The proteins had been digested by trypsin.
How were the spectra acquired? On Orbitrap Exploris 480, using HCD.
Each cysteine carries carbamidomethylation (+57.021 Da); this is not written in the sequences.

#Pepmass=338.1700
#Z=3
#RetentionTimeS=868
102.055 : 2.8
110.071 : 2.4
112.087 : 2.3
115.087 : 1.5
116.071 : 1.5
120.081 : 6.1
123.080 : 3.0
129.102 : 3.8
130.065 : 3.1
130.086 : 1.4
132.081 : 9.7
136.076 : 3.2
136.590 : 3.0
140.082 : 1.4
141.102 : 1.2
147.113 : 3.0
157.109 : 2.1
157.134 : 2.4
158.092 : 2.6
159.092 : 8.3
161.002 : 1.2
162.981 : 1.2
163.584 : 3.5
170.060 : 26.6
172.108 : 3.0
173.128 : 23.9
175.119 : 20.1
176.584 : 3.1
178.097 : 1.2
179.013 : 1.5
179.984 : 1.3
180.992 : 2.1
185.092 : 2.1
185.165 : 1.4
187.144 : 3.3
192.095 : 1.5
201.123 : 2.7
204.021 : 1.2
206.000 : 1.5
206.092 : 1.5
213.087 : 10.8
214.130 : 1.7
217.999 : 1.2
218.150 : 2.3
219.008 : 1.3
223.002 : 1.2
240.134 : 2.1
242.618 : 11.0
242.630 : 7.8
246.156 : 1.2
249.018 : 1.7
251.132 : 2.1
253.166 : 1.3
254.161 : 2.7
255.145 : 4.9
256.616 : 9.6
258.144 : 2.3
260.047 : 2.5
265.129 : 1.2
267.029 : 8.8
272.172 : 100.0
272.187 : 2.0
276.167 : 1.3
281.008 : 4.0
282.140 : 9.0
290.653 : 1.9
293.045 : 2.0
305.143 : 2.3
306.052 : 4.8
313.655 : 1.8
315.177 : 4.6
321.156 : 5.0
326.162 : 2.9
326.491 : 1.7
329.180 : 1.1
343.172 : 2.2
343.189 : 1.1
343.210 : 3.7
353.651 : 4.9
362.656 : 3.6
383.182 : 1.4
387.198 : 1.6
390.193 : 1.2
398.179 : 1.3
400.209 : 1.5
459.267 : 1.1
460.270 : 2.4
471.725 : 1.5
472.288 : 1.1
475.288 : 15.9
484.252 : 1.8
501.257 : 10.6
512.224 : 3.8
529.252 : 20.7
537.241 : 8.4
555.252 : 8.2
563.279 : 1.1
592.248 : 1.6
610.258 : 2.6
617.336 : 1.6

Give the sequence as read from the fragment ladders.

Neutral precursor mass: 1011.488 Da, from m/z 338.1700 at charge 3+.

Starting from water plus a proton (19.018), the y series reads from the C-terminus:
y1 175.119: +156.101 = R
y2 272.172: +97.053 = P
y3 387.198: +115.026 = D
y4 484.252: +97.054 = P
From the final y ion to the full peptide (MH+): 528.24 = unidentified residues

b-ion ladder, read starting at the N-terminus, from a single proton (1.007):
b2 343.189: +342.182 = a gap that could be R + W
b3 400.209: +57.020 = G
b4 529.252: +129.043 = E

Putting the steps together: <gap 342.182>GEPDPR. This is not a full sequence.

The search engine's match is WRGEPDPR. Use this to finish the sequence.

342.182 Da is WR, whose residues add up to 342.180.
Peptide mass: 1011.489 Da (calculated).

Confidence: 99%
Peak annotations:
mz,ion
175.12,y1
272.17,y2
136.59,y2++
387.20,y3
484.25,y4
242.63,y4++
343.19,b2
400.21,b3
529.25,b4
265.13,b4++
313.66,b5++
157.11,y1-H2O
158.09,y1-NH3
254.16,y2-H2O
255.15,y2-NH3
326.16,b2-NH3
163.58,b2-NH3++
383.18,b3-NH3
192.10,b3-NH3++
512.22,b4-NH3
256.62,b4-NH3++
305.14,b5-NH3++
362.66,b6-NH3++
501.26,a4
185.09,int(PD-CO)
213.09,int(PD)
214.13,int(RG)
343.17,int(RGE)
102.06,immonium E
112.09,immonium R-NH3
159.09,immonium W